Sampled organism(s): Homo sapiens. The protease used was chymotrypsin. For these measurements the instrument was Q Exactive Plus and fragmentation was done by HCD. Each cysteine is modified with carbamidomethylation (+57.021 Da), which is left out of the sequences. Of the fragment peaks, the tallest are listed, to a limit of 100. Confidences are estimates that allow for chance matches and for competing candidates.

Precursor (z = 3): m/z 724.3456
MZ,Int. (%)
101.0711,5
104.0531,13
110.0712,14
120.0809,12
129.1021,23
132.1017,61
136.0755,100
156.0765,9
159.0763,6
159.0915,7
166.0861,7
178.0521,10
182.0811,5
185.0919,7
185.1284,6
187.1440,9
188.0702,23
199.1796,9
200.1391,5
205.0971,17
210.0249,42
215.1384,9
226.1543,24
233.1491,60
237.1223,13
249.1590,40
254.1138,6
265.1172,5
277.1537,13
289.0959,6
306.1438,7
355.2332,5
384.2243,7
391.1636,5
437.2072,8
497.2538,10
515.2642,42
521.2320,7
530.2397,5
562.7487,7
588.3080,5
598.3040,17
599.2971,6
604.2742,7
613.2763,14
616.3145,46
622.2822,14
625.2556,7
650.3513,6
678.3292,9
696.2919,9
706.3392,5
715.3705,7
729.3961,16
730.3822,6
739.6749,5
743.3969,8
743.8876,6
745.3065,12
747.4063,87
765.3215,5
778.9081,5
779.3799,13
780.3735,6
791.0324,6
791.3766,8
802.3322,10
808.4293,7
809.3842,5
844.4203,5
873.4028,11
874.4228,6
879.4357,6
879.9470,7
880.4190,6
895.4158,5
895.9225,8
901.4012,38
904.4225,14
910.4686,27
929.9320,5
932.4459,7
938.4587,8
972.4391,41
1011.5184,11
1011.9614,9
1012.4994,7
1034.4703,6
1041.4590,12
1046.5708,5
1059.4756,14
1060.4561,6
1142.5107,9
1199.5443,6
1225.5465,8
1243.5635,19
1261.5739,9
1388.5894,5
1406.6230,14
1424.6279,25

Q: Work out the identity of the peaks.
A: 132.10 y1, 233.15 y2, 650.35 y6, 747.41 y7, 910.47 y8, 1011.52 y9, 277.15 b2, 745.31 b6, 802.33 b7, 901.40 b8, 972.44 b9, 1059.48 b10, 530.24 b10(2+), 1261.57 b12, 1424.63 b13, 904.42 b17(2+), 215.14 y2-H2O, 729.40 y7-H2O, 730.38 y7-NH3, 497.25 y9-H2O(2+), 1041.46 b10-H2O, 521.23 b10-H2O(2+), 1142.51 b11-H2O, 1243.56 b12-H2O, 622.28 b12-H2O(2+), 1406.62 b13-H2O, 895.42 b17-H2O(2+), 895.92 b17-NH3(2+), 1011.96 b19-NH3(2+), 249.16 a2, 873.40 a8, 159.08 internal-AS, 226.15 internal-PK, 237.12 internal-TY-CO, 265.12 internal-TY, 384.22 internal-PKGT, 391.16 internal-GTMT, 515.26 internal-PKGTM, 616.31 internal-PKGTMT, 104.05 immonium M, 110.07 immonium H, 136.08 immonium Y

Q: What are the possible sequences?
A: YLSDHEGVASTTYPKGTMTL
Estimated probability: 0.99
Alternative assignments: nothing close

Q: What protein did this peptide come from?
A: ERC protein 2 (ERC2, O15083), residues 63 to 82.

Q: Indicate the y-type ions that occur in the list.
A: y1, y2, y6, y7, y8 and y9.

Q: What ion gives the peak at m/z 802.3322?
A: m/z 802.3322, ion b7, the first 7 residues (YLSDHEG), charge 1+.

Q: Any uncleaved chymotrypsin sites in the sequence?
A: Cleavage did not occur after Y1 and L2; the total is 2.